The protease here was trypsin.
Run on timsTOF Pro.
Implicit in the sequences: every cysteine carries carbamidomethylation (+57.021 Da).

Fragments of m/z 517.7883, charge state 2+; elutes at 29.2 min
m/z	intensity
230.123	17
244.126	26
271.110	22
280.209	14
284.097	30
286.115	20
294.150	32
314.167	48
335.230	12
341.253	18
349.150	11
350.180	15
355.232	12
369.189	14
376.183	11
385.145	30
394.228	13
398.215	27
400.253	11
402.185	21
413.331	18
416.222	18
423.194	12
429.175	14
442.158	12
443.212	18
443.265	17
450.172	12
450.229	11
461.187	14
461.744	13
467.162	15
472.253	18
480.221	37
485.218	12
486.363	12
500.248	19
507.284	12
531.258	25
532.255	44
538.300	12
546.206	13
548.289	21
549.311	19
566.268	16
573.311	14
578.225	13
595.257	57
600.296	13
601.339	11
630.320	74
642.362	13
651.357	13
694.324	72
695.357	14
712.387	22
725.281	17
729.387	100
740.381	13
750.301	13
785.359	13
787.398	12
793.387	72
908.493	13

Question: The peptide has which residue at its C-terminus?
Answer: It is lysine (K).

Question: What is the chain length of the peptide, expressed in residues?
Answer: The peptide is 8 residues long.

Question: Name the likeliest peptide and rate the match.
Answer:
1) IKVVDWM(+15.99)K (confidence 98%)

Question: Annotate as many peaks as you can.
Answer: {"y2+": 294.150, "b3+": 341.253, "y3+": 480.221, "internal VVDW": 500.248, "y4-CH4SO+": 531.258, "y4-NH3+": 578.225, "y4+": 595.257, "y5-CH4SO+": 630.320, "y5+": 694.324, "y6-CH4SO+": 729.387, "y6+": 793.387}

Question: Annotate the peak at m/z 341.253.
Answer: m/z 341.253 is assigned as b3+, that is, the first 3 residues (IKV), charge 1+.